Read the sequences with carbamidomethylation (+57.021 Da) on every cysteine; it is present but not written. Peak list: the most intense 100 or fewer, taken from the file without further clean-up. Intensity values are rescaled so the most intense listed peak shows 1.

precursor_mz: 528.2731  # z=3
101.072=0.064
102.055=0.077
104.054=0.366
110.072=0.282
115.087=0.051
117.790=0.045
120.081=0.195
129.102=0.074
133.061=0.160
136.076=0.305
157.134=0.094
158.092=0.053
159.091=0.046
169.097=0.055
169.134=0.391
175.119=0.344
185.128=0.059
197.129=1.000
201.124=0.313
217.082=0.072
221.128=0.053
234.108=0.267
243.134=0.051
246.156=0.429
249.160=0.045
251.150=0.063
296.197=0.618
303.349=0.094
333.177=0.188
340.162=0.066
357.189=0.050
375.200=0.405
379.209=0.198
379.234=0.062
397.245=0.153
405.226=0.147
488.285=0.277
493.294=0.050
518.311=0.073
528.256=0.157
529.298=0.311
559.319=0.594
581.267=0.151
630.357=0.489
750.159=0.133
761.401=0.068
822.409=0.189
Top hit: LQHLNTDMAAIEAR - firm
Modified residues: none
Precursor mass error: +2.6 ppm
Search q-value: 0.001
Measured neutral mass: 1581.797 Da
Order not fixed by the main ion series: L1-H3, L4-D7
Matched peaks: immonium Q (101.072); immonium E (102.055); immonium M (104.054); immonium H (110.072); AI-CO internal (157.134); y1-NH3 (158.092); y1 (175.119); AI internal (185.128); TD internal (217.082); IE internal (243.134); y2 (246.156); HL internal (251.150); y3-H2O (357.189); y3 (375.200); b3 (379.209); y4 (488.285); y5 (559.319); y6 (630.357); y7 (761.401); b7 (822.409)

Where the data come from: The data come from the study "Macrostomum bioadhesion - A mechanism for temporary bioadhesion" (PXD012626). Organism: Macrostomum lignano. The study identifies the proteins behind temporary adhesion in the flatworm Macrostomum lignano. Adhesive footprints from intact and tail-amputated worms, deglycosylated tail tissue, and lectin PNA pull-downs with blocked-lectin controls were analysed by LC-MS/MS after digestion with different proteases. Conditions of this sample: strain: DV1; material: tail tissue; extract: deglycosylated. Digestion protease: trypsin. Mass spectrometer: Q Exactive. Fragmentation method: HCD.